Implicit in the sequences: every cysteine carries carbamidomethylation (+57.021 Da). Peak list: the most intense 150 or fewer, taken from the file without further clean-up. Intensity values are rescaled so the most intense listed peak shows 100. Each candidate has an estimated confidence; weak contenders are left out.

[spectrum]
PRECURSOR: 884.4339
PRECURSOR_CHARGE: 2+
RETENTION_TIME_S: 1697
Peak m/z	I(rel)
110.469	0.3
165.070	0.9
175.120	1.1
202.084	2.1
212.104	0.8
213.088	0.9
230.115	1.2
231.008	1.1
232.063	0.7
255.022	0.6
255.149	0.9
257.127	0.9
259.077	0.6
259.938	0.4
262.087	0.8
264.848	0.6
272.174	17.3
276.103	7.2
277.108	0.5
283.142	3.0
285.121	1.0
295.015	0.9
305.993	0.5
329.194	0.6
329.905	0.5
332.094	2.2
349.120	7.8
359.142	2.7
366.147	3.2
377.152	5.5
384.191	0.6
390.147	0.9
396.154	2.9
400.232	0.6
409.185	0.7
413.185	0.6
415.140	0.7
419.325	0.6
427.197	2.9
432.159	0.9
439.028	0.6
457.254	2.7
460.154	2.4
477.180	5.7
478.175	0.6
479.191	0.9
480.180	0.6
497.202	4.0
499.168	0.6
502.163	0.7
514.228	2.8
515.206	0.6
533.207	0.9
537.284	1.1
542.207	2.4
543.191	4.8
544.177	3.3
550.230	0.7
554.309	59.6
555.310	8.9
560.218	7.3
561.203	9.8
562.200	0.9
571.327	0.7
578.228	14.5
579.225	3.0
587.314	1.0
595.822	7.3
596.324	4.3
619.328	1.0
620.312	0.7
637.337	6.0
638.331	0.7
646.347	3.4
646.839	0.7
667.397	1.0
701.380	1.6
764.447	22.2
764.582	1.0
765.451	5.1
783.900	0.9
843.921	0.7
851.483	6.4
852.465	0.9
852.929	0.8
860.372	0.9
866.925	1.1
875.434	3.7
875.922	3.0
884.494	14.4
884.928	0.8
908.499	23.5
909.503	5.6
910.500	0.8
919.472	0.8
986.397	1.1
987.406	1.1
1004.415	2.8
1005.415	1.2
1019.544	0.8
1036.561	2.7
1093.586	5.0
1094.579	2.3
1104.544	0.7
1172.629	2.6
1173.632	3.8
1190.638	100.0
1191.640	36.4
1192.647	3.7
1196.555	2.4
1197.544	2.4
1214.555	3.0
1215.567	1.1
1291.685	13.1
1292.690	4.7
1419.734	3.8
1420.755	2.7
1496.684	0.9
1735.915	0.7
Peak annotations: y1 +R at 175.120 | y2 +P at 272.174 | y3 +Q at 400.232 | y4 +G at 457.254 | y5 +P at 554.309 | y6 +L at 667.397 | y7 +P at 764.447 | y8 +S at 851.483 | y9 +G at 908.499 | y10 +Q at 1036.561 | y11 +G at 1093.586 | y12 +P at 1190.638 | y12 2+ at 595.822 | y13 +T at 1291.685 | y13 2+ at 646.347 | y14 +Q at 1419.734 | y15 2+ +M[Oxidation] at 783.900 | b2 +SN at 202.084 | b3 +M[Oxidation] at 349.120 | b4 +Q at 477.180 | b5 +T at 578.228 | b10 at 1004.415 | b12 +PL at 1214.555 | b15 +PGQ at 1496.684 | y2-NH3 at 255.149 | y5-NH3 at 537.284 | y12-H2O at 1172.629 | y12-NH3 2+ at 587.314 | y13-H2O 2+ at 637.337 | b3-CH4SO at 285.121 | b3-NH3 at 332.094 | b4-NH3 at 460.154 | b5-CH4SO at 514.228 | b5-H2O at 560.218 | b5-NH3 at 561.203 | b12-H2O at 1196.555 | a5 at 550.230 | p-H2O 2+ at 875.434 | p-NH3 2+ at 875.922 | int(QT-H2O) at 212.104 | int(QT) at 230.115 | int(NM[Oxidation]) at 262.087 | int(M[Oxidation]Q) at 276.103 | int(PGQ) at 283.142 | int(M[Oxidation]QT-H2O) at 359.142 | int(M[Oxidation]QT) at 377.152 | int(QTPG) at 384.191 | int(NM[Oxidation]Q) at 390.147 | int(PGQGS) at 427.197 | int(M[Oxidation]Q) iso1 at 277.108 | y5 iso1 at 555.310 | y12 2+ iso1 at 596.324 | y7 iso1 at 765.451 | y9 iso1 at 909.503 | y9 iso2 at 910.500 | b10 iso1 at 1005.415 | y12-H2O iso1 at 1173.632 | y12 iso1 at 1191.640 | y12 iso2 at 1192.647 | b12 iso1 at 1215.567 | y13 iso1 at 1292.690
Assignment: SNM[Oxidation]QTPGQGSPLPGQPR
Probability correct: 99%
PTMs: oxidation on M3
Formula: C72H118N24O26S
Monoisotopic mass: 1766.8370 Da
Explained intensity: 85%
Cleavages seen: 15 of 16
Protein: CHD1 helical C-terminal domain containing protein 1 (CHCT1, Q86WR6)

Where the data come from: The sample was sourced from Homo sapiens. Fragmented using HCD.